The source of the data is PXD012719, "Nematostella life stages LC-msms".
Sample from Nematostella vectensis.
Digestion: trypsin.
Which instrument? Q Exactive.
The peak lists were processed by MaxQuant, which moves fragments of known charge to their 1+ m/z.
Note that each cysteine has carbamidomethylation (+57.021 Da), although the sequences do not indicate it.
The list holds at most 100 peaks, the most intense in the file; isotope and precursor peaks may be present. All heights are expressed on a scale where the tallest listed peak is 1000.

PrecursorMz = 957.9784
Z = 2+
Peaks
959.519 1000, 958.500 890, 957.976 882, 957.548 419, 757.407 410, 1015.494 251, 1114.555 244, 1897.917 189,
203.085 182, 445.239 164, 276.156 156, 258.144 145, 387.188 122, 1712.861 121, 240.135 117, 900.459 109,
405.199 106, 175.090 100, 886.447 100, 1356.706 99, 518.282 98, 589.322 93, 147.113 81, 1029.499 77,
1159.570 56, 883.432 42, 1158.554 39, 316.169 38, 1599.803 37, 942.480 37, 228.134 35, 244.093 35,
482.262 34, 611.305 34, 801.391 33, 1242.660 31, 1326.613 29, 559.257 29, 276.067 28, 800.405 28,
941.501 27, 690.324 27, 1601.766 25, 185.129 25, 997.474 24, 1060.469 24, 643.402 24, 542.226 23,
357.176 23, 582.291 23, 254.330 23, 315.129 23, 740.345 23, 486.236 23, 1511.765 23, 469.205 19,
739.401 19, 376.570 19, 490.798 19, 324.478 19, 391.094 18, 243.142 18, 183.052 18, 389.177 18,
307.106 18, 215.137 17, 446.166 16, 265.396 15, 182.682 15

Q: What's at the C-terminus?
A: K = lysine.

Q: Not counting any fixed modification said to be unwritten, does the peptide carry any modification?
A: None.

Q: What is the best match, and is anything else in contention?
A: AMINENKVEEPAALEEK
Match confidence: very high, 99%

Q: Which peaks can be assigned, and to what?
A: 957.976 p 2+, 757.407 y7, 1015.494 y9, 1114.555 y10, 203.085 b2, 276.156 y2, 258.144 y2-H2O, 387.188 y3-H2O, 1712.861 y15, 240.135 int PAA, 900.459 b8, 405.199 y3, 175.090 a2, 886.447 y8, 1356.706 y12, 518.282 y4, 589.322 y5, 147.113 y1, 1029.499 b9, 883.432 b8-NH3, 1158.554 b10, 316.169 b3, 1599.803 y14, 228.134 int IN, 244.093 int NE, 482.262 int PAALE, 611.305 int PAALEE, 801.391 b7, 1242.660 y11, 1326.613 b12, 559.257 b5, 800.405 y14 2+, 690.324 b13-H2O 2+, 185.129 int AL, 997.474 y9-H2O, 542.226 b5-NH3, 357.176 int INE, 739.401 y7-H2O